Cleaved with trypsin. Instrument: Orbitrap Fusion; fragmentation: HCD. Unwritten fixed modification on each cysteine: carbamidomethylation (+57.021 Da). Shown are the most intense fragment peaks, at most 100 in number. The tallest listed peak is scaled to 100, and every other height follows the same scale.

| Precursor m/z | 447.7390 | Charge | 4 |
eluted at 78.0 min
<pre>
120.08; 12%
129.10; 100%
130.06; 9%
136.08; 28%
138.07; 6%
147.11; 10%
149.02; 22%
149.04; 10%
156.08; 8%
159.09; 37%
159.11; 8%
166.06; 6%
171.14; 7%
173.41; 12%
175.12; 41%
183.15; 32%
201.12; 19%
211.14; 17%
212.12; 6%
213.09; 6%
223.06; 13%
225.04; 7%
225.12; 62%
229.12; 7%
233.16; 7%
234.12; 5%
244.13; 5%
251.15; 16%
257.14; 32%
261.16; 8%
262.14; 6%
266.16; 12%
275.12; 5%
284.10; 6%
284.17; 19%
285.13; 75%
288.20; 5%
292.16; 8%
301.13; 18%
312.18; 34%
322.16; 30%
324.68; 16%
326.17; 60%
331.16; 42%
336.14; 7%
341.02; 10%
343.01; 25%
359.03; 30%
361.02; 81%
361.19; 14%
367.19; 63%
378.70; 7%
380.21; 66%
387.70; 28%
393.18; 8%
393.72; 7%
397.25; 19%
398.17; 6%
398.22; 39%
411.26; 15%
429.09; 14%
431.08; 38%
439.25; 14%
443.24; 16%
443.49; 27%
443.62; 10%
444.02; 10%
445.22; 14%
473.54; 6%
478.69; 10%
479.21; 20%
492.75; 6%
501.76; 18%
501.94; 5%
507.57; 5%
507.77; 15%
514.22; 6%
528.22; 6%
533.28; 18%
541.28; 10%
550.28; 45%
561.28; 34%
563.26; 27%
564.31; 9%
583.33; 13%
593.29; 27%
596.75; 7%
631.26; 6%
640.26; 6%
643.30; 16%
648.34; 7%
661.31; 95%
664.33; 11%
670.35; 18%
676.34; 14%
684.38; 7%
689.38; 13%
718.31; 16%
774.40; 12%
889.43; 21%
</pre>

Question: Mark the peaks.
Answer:
y1 +R 175.12
y2 +H 312.18
y3²⁺ +H 225.12
y5 +PD 661.31
y5²⁺ 331.16
y6 +I 774.40
y6²⁺ 387.70
y7 +D 889.43
y7²⁺ 445.22
y8²⁺ +L 501.76
y9²⁺ +P 550.28
y9³⁺ 367.19
y12³⁺ +LYK 501.94
b2 +HF 285.13
b3 +L 398.22
b4 +Y 561.28
b5 +K 689.38
b6²⁺ +P 393.72
b8²⁺ +LD 507.77
b9²⁺ +I 564.31
b11²⁺ +PD 670.35
y5-H2O 643.30
y5-H2O²⁺ 322.16
y6-H2O²⁺ 378.70
y8-H2O²⁺ 492.75
y9-H2O²⁺ 541.28
b3-H2O 380.21
a2 257.14
a4 533.28
parent-H2O⁴⁺ 443.24
parent-NH3⁴⁺ 443.49
internal-PL-CO 183.15
internal-LD-CO 201.12
internal-PL 211.14
internal-PD 213.09
internal-LD 229.12
internal-FL-CO 233.16
internal-FL 261.16
internal-HH 275.12
internal-YK 292.16
internal-PLD 326.17
internal-PLDI 439.25
immonium F 120.08
immonium Y 136.08

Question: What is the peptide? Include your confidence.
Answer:
1. HFLYKPLDIPDHHR 99%

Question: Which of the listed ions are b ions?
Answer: b2, b3, b4, b5, b6, b8, b9 and b11.

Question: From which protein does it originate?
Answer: Vacuolar fusion protein MON1 homolog B (MON1B, Q7L1V2), residues 412 to 425.